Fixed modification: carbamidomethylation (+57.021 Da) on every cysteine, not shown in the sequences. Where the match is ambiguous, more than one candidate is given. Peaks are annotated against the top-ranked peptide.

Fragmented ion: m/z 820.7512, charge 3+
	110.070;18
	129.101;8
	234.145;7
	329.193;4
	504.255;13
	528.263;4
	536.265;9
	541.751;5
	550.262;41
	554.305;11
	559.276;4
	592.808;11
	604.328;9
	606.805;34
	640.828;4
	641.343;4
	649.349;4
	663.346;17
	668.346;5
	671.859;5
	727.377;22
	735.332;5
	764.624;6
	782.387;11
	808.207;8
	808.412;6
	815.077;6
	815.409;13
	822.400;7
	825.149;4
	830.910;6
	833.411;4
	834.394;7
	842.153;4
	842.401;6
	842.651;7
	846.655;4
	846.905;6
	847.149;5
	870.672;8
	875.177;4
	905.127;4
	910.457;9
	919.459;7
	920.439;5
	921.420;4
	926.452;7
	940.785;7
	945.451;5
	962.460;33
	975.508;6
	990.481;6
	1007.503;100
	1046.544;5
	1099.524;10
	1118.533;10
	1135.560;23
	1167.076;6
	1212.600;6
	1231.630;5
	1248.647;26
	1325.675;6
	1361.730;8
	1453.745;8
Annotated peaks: 329.193 = y3 +GPR | 554.305 = y5 +PQ | 668.346 = y6 +N | 782.387 = y7 +N | 910.457 = y8 +Q | 1007.503 = y9 +P | 504.255 = y9^2 | 1135.560 = y10 +Q | 1248.647 = y11 +L | 1361.730 = y12 +L | 735.332 = b6 | 834.394 = b7 +V | 962.460 = b8 +Q | 1099.524 = b9 +H | 550.262 = b9^2 | 1212.600 = b10 +L | 606.805 = b10^2 | 1325.675 = b11 +L | 663.346 = b11^2 | 1453.745 = b12 +Q | 727.377 = b12^2 | 990.481 = y9-17 | 1118.533 = y10-17 | 1231.630 = y11-17 | 541.751 = b9-17^2 | 815.077 = prec-17^3 | 110.070 = H immonium | 815.409 = prec-17^3 isotope
What it could be:
1) KGEEQYVQHLLQPQNNPQGPR - 0.99
Calculated monoisotopic mass: 2459.2306 Da
Precursor mass error: +0.5 ppm
Explained intensity: 69%
Organism: Toxoplasma gondii
Observed mass: 2459.232 Da
Residues whose order the peaks leave open: K1-Y6, P17-Q18, G19-R21

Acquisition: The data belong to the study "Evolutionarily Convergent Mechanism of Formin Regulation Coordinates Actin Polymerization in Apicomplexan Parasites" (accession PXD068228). Sample from Toxoplasma gondii ME49. Recorded for this sample: strain: ME49; extract: in-gel tryptic digest. Protein cleavage by trypsin. The mass spectrometer used for acquisition was Orbitrap Eclipse.